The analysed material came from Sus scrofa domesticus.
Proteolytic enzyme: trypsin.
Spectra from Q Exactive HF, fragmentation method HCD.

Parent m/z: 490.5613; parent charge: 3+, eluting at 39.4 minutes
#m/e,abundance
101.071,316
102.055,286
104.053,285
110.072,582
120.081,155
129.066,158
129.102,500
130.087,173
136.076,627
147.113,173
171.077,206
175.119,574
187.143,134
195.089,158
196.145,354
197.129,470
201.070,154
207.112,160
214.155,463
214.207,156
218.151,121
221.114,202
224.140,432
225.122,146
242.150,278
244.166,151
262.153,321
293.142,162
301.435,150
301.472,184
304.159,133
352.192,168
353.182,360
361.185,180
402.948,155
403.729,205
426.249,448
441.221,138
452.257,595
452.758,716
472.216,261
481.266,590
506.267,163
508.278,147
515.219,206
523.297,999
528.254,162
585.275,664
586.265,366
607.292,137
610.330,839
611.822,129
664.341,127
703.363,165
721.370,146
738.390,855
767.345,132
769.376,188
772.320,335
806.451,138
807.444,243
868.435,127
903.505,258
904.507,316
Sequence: [Carbamyl]-DREAAEGLGSHER
How sure: less likely, 25%
Other candidates: none
Annotation: imm. E 102.055, imm. H 110.072, y(1) 175.119, y(3) 2+ 221.114, y(5) 2+ 293.142, y(2) 304.159, y(3) 441.221, b(4) 515.219, y(4) 528.254, y(5) 585.275, b(5) 586.265, b(7) 772.320